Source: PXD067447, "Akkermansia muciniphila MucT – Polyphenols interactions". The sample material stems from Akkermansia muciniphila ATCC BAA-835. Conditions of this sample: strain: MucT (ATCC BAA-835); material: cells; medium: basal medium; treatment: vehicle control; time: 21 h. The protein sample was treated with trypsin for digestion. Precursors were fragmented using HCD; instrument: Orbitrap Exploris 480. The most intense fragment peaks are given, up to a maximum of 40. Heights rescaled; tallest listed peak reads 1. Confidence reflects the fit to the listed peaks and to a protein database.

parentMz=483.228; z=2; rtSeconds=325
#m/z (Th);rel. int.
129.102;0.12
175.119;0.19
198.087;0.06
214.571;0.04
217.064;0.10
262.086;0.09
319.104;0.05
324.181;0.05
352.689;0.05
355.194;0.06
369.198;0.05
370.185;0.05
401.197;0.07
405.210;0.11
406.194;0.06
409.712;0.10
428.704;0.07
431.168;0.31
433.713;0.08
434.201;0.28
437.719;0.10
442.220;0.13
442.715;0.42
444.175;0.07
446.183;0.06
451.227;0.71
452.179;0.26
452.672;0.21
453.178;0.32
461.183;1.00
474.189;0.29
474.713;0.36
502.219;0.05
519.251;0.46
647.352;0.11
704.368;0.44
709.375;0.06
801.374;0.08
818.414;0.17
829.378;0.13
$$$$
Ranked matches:
  M(+15.99)NGKNTER | 0.99
Modified residues: oxidation on M1
Formula: C36H64N14O15S
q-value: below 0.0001
Source protein: Lipoprotein (Amuc_0897, B2UQJ5)
Assigned peaks: y1 = 175.12 | b2-CH4SO = 198.09 | b2 = 262.09 | b3 = 319.10 | y5^2 = 324.18 | y6^2 = 352.69 | y7-NH3^2 = 401.20 | y3 = 405.21 | y7^2 = 409.71 | precursor-CH4SO^2 = 451.23 | precursor-NH3^2 = 474.71 | y4-NH3 = 502.22 | y4 = 519.25 | y5 = 647.35 | y6 = 704.37 | y7-NH3 = 801.37 | y7 = 818.41